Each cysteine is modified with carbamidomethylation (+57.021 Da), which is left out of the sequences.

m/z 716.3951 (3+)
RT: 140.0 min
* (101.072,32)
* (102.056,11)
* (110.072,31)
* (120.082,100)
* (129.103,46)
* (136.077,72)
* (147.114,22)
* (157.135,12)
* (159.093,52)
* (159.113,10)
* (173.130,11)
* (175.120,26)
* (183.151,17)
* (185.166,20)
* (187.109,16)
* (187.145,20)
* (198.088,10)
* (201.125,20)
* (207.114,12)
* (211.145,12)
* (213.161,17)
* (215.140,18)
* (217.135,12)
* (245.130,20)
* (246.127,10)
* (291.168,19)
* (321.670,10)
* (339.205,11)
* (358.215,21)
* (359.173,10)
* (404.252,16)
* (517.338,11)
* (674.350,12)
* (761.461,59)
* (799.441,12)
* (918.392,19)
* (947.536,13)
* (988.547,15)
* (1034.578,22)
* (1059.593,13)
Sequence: FDKPTPIQSVSWPFLLSGK, high, 90%
Mods: none; Molecular formula: C103H155N23O27; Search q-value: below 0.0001; Species: Candida albicans; Observed mass: 2146.163 Da
What each peak is:
* (101.072,32) <immonium Q>
* (102.056,11) <n/a>
* (110.072,31) <n/a>
* (120.082,100) <immonium F>
* (129.103,46) <y1-H2O+>
* (136.077,72) <n/a>
* (147.114,22) <y1+>
* (157.135,12) <n/a>
* (159.093,52) <immonium W>
* (159.113,10) <n/a>
* (173.130,11) <n/a>
* (175.120,26) <n/a>
* (183.151,17) <n/a>
* (185.166,20) <n/a>
* (187.109,16) <y2-NH3+>
* (187.145,20) <n/a>
* (198.088,10) <n/a>
* (201.125,20) <n/a>
* (207.114,12) <n/a>
* (211.145,12) <n/a>
* (213.161,17) <n/a>
* (215.140,18) <n/a>
* (217.135,12) <n/a>
* (245.130,20) <n/a>
* (246.127,10) <n/a>
* (291.168,19) <y3+>
* (321.670,10) <n/a>
* (339.205,11) <int PIQ>
* (358.215,21) <int PFL>
* (359.173,10) <n/a>
* (404.252,16) <y4+>
* (517.338,11) <y5+>
* (674.350,12) <n/a>
* (761.461,59) <y7+>
* (799.441,12) <b7+>
* (918.392,19) <n/a>
* (947.536,13) <y8+>
* (988.547,15) <n/a>
* (1034.578,22) <y9+>
* (1059.593,13) <n/a>

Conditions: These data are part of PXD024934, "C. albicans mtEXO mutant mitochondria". This one is from Candida albicans. The protease used was trypsin. Recorded with HCD fragmentation (instrument: LTQ Orbitrap Elite).